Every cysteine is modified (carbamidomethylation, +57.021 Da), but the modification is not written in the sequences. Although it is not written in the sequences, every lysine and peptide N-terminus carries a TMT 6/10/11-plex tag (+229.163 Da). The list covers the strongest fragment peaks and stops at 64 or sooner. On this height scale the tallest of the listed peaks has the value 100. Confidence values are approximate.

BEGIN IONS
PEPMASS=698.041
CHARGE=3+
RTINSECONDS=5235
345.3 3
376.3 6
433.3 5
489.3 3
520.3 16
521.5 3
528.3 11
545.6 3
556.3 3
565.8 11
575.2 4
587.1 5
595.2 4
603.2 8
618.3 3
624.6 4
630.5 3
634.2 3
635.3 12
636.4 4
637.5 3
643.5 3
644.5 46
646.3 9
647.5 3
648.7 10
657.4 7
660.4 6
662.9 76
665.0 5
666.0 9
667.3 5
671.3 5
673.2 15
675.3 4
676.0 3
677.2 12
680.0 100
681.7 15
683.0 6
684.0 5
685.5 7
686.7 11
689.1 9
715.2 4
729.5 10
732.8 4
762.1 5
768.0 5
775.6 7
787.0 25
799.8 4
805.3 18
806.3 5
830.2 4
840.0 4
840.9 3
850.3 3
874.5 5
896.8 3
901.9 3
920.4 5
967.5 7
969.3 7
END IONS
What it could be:
1. N[+0.9840]RPTSISWDGLDSGK	high, 98%
Explained intensity: 28%; Bond coverage: 8 of 14; Order not fixed by the main ion series: R2-W8
Fragment assignments: 376.3 = y1, 433.3 = y2, 520.3 = y3, 521.5 = y3 iso1, 635.3 = y4, 636.4 = y4 iso1, 644.5 = b9^2, 673.2 = b10^2, 729.5 = b11^2, 787.0 = b12^2, 805.3 = y6, 806.3 = y6 iso1, 874.5 = y14^2, 920.4 = y7

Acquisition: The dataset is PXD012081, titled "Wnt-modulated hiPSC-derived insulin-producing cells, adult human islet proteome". Taxon: Homo sapiens. Recorded for this sample: run type: fraction series; material: hiPSC-derived pancreatic endocrine cells and adult pancreatic islets (mixed in TMT pool); extract: basic pH reversed-phase peptide fraction. Proteins were cut into peptides with trypsin. The measurements used Orbitrap Fusion as the mass spectrometer and CID for fragmentation. Fragment m/z values are accurate only to about 0.5.